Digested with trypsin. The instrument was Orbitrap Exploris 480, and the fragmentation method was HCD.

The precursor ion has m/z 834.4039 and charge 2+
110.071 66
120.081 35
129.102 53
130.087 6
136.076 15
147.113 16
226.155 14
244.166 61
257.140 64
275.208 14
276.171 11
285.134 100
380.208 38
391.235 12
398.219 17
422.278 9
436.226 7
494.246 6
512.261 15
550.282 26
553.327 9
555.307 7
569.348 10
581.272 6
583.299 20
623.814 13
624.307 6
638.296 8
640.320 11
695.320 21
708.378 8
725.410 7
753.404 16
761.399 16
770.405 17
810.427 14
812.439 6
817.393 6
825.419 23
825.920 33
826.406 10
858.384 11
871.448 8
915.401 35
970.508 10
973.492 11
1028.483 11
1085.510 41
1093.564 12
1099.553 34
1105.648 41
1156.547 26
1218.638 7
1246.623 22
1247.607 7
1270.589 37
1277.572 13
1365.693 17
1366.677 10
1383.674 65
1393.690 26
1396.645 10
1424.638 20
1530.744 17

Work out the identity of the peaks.
147.113 (y1), 244.166 (y2), 391.235 (y3), 494.246 (y4), 581.272 (y5), 638.296 (y6), 695.320 (y7), 858.384 (y8), 915.401 (y9), 1028.483 (y10), 1085.510 (y11), 1156.547 (y12), 1270.589 (y13), 1383.674 (y14), 1530.744 (y15), 285.134 (b2), 398.219 (b3), 512.261 (b4), 583.299 (b5), 640.320 (b6), 753.404 (b7), 810.427 (b8), 973.492 (b9), 1277.572 (b13), 1424.638 (b14), 129.102 (y1-H2O), 130.087 (y1-NH3), 226.155 (y2-H2O), 380.208 (b3-H2O), 257.140 (a2), 555.307 (a5), 725.410 (a7), 1396.645 (a14), 110.071 (imm H), 120.081 (imm F), 136.076 (imm Y)

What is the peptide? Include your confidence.
HFLNAGLGYGGSCFPK
Confidence in the match: 0.99
Other possibilities: none